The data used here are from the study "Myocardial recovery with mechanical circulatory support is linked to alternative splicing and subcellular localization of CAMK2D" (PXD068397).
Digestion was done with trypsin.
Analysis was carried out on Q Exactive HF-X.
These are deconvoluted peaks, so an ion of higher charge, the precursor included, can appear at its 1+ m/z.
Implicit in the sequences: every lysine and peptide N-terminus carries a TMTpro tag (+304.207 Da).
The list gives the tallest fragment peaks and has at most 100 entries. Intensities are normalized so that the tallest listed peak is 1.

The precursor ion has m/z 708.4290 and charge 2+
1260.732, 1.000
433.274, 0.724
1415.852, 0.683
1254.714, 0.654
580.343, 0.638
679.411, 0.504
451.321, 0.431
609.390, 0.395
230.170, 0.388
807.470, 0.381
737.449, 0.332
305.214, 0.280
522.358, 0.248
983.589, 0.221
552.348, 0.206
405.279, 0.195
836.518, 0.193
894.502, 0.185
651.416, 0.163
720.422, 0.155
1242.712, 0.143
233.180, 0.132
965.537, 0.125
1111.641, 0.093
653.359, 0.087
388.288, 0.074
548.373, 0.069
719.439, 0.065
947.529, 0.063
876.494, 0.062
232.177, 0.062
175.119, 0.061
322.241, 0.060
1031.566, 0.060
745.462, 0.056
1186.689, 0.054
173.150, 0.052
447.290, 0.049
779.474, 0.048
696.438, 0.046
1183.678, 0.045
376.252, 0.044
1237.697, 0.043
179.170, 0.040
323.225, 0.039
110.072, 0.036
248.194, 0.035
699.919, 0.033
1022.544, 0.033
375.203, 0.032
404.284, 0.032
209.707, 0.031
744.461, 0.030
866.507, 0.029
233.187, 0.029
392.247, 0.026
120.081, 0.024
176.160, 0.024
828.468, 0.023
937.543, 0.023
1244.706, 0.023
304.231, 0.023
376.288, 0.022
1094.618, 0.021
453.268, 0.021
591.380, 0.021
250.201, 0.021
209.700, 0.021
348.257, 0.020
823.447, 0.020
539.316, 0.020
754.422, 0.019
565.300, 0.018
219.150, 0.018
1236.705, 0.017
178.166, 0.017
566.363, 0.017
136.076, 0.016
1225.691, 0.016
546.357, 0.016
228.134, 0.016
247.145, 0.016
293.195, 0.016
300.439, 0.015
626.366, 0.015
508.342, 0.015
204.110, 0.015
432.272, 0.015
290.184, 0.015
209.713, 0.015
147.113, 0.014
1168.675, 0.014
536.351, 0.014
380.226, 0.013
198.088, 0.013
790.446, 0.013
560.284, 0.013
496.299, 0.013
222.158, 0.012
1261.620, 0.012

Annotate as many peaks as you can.
451.321,y1
522.358,y2
609.390,y3
737.449,y4
836.518,y5
983.589,y6
433.274,b1
580.343,b2
679.411,b3
807.470,b4
894.502,b5
965.537,b6
591.380,y3-H2O
719.439,y4-H2O
720.422,y4-NH3
790.446,b4-NH3
876.494,b5-H2O
947.529,b6-H2O
405.279,a1
552.348,a2
651.416,a3
779.474,a4
866.507,a5
937.543,a6
699.919,parent-NH3++
1415.852,parent
219.150,FV-CO internal
228.134,VQ internal
247.145,FV internal
375.203,FVQ internal
120.081,imm. F
305.214,cleaved tag

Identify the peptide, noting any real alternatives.
QFVQSAK (prob. 99%)

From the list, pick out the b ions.
b1, b2, b3, b4, b5 and b6.

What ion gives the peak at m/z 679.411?
The signal at m/z 679.411 corresponds to b3, namely the first 3 residues (QFV), charge 1+.

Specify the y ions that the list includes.
y1, y2, y3, y4, y5 and y6.

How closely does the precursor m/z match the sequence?
Compared with the calculated m/z (708.4287), the error amounts to +0.4 ppm.